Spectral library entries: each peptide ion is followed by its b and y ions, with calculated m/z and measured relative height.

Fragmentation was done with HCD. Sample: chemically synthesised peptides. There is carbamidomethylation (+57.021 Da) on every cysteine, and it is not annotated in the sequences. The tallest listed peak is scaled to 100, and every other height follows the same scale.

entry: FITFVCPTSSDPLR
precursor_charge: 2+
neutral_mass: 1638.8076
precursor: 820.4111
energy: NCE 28
mz_array: [1032.478, 872.447, 385.256, 1131.546, 261.160, 362.207, 1379.662, 516.743, 1278.615, 509.276, 608.344, 690.335, 587.315, 674.347, 768.375, 775.394, 436.727, 566.277, 175.119, 500.283, 639.811]
intensity_array: [100, 97, 44, 36, 35, 32, 23, 22, 17, 14, 13, 8, 5, 5, 5, 5, 4, 4, 3, 3, 3]
assignment: ["y9+", "y8+", "y3+", "y10+", "b2+", "b3+", "y12+", "y9++", "y11+", "b4+", "b5+", "y12++", "y5+", "y6+", "b6+", "y7+", "y8++", "y10++", "y1+", "y4+", "y11++"]

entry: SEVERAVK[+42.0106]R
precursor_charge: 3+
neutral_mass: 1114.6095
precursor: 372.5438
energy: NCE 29
mz_array: [450.275, 514.796, 400.741, 175.119, 336.219, 515.330, 217.082, 345.224, 471.256]
intensity_array: [100, 20, 19, 14, 11, 11, 10, 5, 1]
assignment: ["y7++", "y8++", "y6++", "y1+", "y5++", "y4+", "b2+", "y2+", "b8++"]

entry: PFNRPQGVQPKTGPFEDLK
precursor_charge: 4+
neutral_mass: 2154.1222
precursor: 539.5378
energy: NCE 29
mz_array: [686.697, 260.197, 637.674, 632.651, 906.457, 147.113, 512.770, 805.409, 448.741, 948.474, 748.388, 504.266, 566.306, 258.140, 896.474, 245.128, 1024.532, 594.309, 1131.604, 399.206, 374.697, 450.914, 515.273, 797.405, 370.696, 375.224, 453.732]
intensity_array: [100, 80, 61, 50, 46, 42, 37, 22, 17, 16, 14, 12, 12, 11, 11, 10, 10, 9, 8, 5, 4, 4, 4, 4, 3, 3, 2]
assignment: ["y18+++", "y2+", "y17+++", "b17+++", "y8+", "y1+", "b9++", "y7+", "b8++", "b17++", "y6+", "y4+", "y10++", "b4++", "b8+", "b2+", "b9+", "b16+++", "y10+", "b7++", "y6++", "b12+++", "b4+", "b7+", "b6++", "y3+", "y8++"]

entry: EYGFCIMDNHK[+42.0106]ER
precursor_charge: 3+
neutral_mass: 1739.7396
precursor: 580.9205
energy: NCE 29
mz_array: [622.779, 486.222, 724.824, 542.764, 971.436, 840.396, 420.702, 696.313, 474.267, 363.188, 611.326, 1084.520, 175.119, 293.113, 304.162, 306.167, 806.356, 1244.551, 350.135]
intensity_array: [100, 53, 53, 46, 33, 22, 12, 12, 11, 9, 9, 8, 6, 5, 5, 3, 3, 2, 1]
assignment: ["y9++", "y7++", "y11++", "y8++", "y7+", "y6+", "y6++", "y10++", "y3+", "y5++", "y4+", "y8+", "y1+", "b2+", "y2+", "y4++", "y12++", "y9+", "b3+"]

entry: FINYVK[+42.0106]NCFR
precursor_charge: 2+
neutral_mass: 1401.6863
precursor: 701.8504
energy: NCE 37
mz_array: [1142.541, 766.366, 865.435, 1028.498, 596.261, 261.160, 375.203, 175.119, 482.218, 322.187, 538.266, 1255.625, 383.687]
intensity_array: [100, 91, 76, 52, 35, 30, 29, 17, 11, 7, 4, 4, 1]
assignment: ["y8+", "y5+", "y6+", "y7+", "y4+", "b2+", "b3+", "y1+", "y3+", "y2+", "b4+", "y9+", "y5++"]

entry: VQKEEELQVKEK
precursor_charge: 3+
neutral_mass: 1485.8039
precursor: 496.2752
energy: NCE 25
mz_array: [630.346, 228.134, 694.375, 503.319, 566.298, 372.734, 631.377, 743.357, 485.272, 492.753, 670.856, 404.250, 428.724, 147.113, 276.155, 372.182, 316.192, 437.256, 501.777, 744.461, 856.441, 614.314, 1131.589, 356.229, 984.500]
intensity_array: [100, 24, 24, 17, 15, 14, 9, 9, 8, 7, 7, 6, 5, 4, 4, 4, 3, 3, 3, 3, 3, 2, 2, 1, 1]
assignment: ["y10++", "b2+", "y11++", "y4+", "y9++", "y6++", "y5+", "b6+", "b4+", "b8++", "b11++", "y3+", "b7++", "y1+", "y2+", "b6++", "y5++", "y7++", "y8++", "y6+", "b7+", "b5+", "y9+", "b3+", "b8+"]

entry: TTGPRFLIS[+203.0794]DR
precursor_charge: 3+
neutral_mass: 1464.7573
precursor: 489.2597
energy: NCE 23
mz_array: [632.338, 203.103, 682.862, 603.828]
intensity_array: [100, 2, 2, 1]
assignment: ["y9++", "b2+", "y10++", "y8++"]

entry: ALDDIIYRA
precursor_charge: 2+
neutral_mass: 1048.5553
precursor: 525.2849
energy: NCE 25
mz_array: [865.441, 522.303, 185.128, 409.219, 415.182, 300.155, 750.414, 635.388, 528.266, 246.156, 480.761, 489.766, 641.350, 978.525, 318.197]
intensity_array: [100, 82, 75, 43, 41, 26, 25, 21, 20, 12, 7, 7, 4, 2, 1]
assignment: ["y7+", "y4+", "b2+", "y3+", "b4+", "b3+", "y6+", "y5+", "b5+", "y2+", "b8++", "y8++", "b6+", "y8+", "y5++"]

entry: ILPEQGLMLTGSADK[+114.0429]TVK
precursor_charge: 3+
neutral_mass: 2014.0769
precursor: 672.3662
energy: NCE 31
mz_array: [894.962, 919.484, 1020.532, 227.175, 704.394, 862.463, 1133.616, 775.431, 510.770, 589.367, 1264.657, 147.113, 460.246, 781.914, 347.229, 431.735, 567.312, 882.475, 1434.762, 246.181, 388.219, 717.885, 846.435, 638.351]
intensity_array: [100, 94, 74, 43, 31, 30, 30, 27, 22, 20, 19, 18, 12, 10, 9, 9, 9, 9, 8, 6, 5, 5, 5, 3]
assignment: ["y16++", "y8+", "y9+", "b2+", "y5+", "y7+", "y10+", "y6+", "y9++", "y4+", "y11+", "y1+", "y8++", "y14++", "y3+", "y7++", "y10++", "b8+", "y13+", "y2+", "y6++", "y13++", "y15++", "b6+"]

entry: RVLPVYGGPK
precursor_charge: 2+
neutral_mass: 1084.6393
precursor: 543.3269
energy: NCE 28
mz_array: [842.488, 244.166, 358.208, 565.382, 717.393, 301.187, 728.445, 521.272, 785.467, 369.261, 929.545, 830.477, 393.237, 147.113, 256.177, 421.748, 364.726, 620.340, 466.314]
intensity_array: [100, 67, 42, 39, 39, 36, 32, 31, 31, 29, 14, 12, 8, 7, 4, 4, 3, 2, 1]
assignment: ["b8+", "y2+", "y4+", "b5+", "y7+", "y3+", "b6+", "y5+", "b7+", "b3+", "y9+", "y8+", "b7++", "y1+", "b2+", "b8++", "b6++", "y6+", "b4+"]

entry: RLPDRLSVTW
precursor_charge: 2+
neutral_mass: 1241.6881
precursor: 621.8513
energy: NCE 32
mz_array: [482.272, 761.430, 306.145, 973.510, 519.806, 205.097, 270.192, 319.690, 1086.594, 419.748, 469.283]
intensity_array: [100, 86, 71, 71, 57, 43, 29, 29, 29, 14, 14]
assignment: ["b4+", "y6+", "y2+", "y8+", "b9++", "y1+", "b2+", "b5++", "y9+", "b7++", "b8++"]

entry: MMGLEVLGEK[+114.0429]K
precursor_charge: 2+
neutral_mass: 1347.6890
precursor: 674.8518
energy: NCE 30
mz_array: [1086.615, 575.315, 688.399, 916.510, 320.110, 787.467, 389.251, 263.088, 1029.594, 1217.656, 609.332, 562.236, 661.305, 147.113, 433.194, 518.293, 543.811]
intensity_array: [100, 93, 85, 83, 68, 66, 34, 31, 17, 16, 14, 13, 12, 11, 10, 10, 6]
assignment: ["y9+", "y4+", "y5+", "y7+", "b3+", "y6+", "y2+", "b2+", "y8+", "y10+", "y10++", "b5+", "b6+", "y1+", "b4+", "y3+", "y9++"]